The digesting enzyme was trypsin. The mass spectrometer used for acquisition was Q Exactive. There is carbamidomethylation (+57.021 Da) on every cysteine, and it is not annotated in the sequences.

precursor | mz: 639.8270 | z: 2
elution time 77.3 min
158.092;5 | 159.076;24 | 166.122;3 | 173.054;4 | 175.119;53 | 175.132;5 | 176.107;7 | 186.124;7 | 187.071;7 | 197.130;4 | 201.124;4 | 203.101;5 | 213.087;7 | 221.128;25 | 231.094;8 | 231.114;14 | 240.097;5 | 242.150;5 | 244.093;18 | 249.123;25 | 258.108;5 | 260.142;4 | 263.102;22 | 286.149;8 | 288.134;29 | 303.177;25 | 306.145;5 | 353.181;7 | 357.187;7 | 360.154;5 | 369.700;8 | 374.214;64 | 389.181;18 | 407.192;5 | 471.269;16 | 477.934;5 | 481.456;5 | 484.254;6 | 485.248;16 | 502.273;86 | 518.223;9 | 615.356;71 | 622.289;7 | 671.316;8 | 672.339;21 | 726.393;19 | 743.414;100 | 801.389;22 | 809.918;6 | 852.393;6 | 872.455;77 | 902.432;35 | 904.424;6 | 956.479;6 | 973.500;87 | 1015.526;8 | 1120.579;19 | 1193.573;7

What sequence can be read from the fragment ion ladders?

A neutral mass of 1277.639 Da follows from the precursor at m/z 639.8270 with charge 2+.

Series: y; read from: C-terminus; start: water plus a proton (19.018):
y1 175.119: +156.101 = R
y2 303.177: +128.058 = Q
y3 374.214: +71.037 = A
y4 502.273: +128.059 = Q
y5 615.356: +113.083 = L/I
y6 743.414: +128.058 = Q
y7 872.455: +129.041 = E
y8 973.500: +101.045 = T
y9 1120.579: +147.079 = F
From the last y ion to the whole peptide (MH+): 158.07 = perhaps A + S, or G + T (order unknown)

b series (read from the N-terminus; start 1.007, a proton):
b2 159.076: +158.069 = perhaps A + S, or G + T (order unknown)
b3 306.145: +147.069 = F
b4 407.192: +101.047 = T

So far the sequence reads [gap 158.069]FTEQLQAQR, with masses in place of the unread parts. Read L as L or I.

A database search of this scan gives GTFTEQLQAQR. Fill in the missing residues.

158.069 = GT (calculated 158.069)
Calculated mass 1277.636 Da; observed 1277.639 Da.

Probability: 99%
Fragment assignments: 158.092 y1-NH3; 159.076 b2; 175.119 y1; 221.128 int(TF-CO); 231.114 int(TF-H2O); 240.097 int(EQ-H2O); 242.150 int(QL); 249.123 int(TF); 258.108 int(EQ); 286.149 y2-NH3; 288.134 b3-H2O; 303.177 y2; 306.145 b3; 357.187 y3-NH3; 374.214 y3; 389.181 b4-H2O; 407.192 b4; 485.248 y4-NH3; 502.273 y4; 518.223 b5-H2O; 615.356 y5; 726.393 y6-NH3; 743.414 y6; 872.455 y7; 956.479 y8-NH3; 973.500 y8; 1120.579 y9